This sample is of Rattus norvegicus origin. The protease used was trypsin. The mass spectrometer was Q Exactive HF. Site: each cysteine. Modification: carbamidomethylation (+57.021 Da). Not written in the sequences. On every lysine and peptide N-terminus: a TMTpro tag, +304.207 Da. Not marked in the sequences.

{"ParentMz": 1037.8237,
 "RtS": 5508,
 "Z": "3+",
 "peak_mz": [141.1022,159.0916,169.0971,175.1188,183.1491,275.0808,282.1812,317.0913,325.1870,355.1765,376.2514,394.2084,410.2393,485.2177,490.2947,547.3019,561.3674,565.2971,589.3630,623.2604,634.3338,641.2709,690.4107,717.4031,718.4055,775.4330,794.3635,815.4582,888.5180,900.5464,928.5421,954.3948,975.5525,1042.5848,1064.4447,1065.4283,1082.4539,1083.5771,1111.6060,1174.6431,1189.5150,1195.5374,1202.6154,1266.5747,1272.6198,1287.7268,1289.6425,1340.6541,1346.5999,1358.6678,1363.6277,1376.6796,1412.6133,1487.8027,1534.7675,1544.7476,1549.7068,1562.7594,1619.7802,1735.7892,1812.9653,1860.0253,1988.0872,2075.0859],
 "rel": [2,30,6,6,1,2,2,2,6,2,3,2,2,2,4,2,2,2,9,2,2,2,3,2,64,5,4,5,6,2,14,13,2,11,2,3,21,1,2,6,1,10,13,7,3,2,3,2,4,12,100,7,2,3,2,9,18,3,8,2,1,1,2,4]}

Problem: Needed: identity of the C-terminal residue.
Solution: It is arginine (R).

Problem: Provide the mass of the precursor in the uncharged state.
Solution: Applying (m/z − 1.00728) × 3 yields 3110.449 Da.

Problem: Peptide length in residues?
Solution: Residue count: 23.

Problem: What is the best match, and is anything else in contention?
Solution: ANVEPLNCSSWWPAIQCCSCLVR [0.99]

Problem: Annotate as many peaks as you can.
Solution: 141.1022 (int. PA-28); 159.0916 (imm. W); 169.0971 (int. PA); 175.1188 (y1); 275.0808 (int. NC); 282.1812 (int. PAI); 325.1870 (int. PLN); 355.1765 (int. WPA); 376.2514 (b1); 410.2393 (int. PAIQ); 485.2177 (int. PLNC); 490.2947 (b2); 547.3019 (y4); 561.3674 (a3); 589.3630 (b3); 634.3338 (y5); 690.4107 (a4); 718.4055 (b4); 794.3635 (y6); 815.4582 (b5); 900.5464 (a6); 928.5421 (b6); 954.3948 (y7); 1042.5848 (b7); 1064.4447 (y8-18); 1065.4283 (y8-17); 1082.4539 (y8); 1195.5374 (y9); 1202.6154 (b8); 1266.5747 (y10); 1272.6198 (b9-17); 1289.6425 (b9); 1346.5999 (y11-17); 1358.6678 (b10-18); 1363.6277 (y11); 1376.6796 (b10); 1534.7675 (a11); 1544.7476 (b11-18); 1549.7068 (y12); 1562.7594 (b11); 1735.7892 (y13)

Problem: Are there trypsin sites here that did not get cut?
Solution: None were missed.